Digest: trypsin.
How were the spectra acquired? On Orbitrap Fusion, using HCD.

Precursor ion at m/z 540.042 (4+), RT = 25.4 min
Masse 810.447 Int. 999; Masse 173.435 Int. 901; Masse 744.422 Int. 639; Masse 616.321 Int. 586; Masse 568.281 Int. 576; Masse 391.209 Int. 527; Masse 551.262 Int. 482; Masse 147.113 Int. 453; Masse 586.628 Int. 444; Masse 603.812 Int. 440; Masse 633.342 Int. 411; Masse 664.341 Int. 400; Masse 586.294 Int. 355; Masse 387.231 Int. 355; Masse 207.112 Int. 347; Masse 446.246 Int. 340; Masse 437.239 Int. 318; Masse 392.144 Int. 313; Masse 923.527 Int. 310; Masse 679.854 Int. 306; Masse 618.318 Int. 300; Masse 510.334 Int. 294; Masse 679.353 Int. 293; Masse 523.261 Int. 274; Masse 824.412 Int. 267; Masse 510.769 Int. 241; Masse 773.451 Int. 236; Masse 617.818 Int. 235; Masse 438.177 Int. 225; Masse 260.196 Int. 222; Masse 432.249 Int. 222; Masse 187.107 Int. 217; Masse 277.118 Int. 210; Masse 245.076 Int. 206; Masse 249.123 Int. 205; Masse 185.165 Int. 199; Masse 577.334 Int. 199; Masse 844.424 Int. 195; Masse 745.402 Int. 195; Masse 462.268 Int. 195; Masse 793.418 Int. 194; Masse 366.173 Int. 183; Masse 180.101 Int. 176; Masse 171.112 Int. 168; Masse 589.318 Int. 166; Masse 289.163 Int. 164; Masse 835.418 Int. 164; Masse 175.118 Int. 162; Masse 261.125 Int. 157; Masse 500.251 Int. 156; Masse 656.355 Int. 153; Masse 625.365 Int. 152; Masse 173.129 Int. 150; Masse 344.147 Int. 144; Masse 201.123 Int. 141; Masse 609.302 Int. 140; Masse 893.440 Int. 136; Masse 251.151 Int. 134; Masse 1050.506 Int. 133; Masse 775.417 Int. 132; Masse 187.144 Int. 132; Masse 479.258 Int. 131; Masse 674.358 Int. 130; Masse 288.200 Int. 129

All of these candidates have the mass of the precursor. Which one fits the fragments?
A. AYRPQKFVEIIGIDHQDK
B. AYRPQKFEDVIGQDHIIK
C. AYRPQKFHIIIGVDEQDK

Chosen: B (AYRPQKFEDVIGQDHIIK). The number of matched b and y ions is 5 for A, 17 for B and 5 for C.

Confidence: 99%
Peak identities:
  810.45 y7
  744.42 b6
  616.32 b5
  568.28 b9++
  391.21 b3
  147.11 y1
  207.11 a2
  446.25 b7++
  437.24 b7-H2O++
  392.14 internal-FED
  923.53 y8
  618.32 b10++ isotope
  510.33 y4
  824.41 b14++
  510.77 b8++
  617.82 b10++
  438.18 internal-GQDH
  260.20 y2
  277.12 internal-FE
  245.08 internal-ED
  249.12 internal-FE-CO
  462.27 y8++
  793.42 y7-NH3
  171.11 internal-IG
  625.37 y5
  344.15 internal-EDV
  609.30 b10-NH3++
  251.15 internal-HI
  187.14 y3++
  674.36 b11++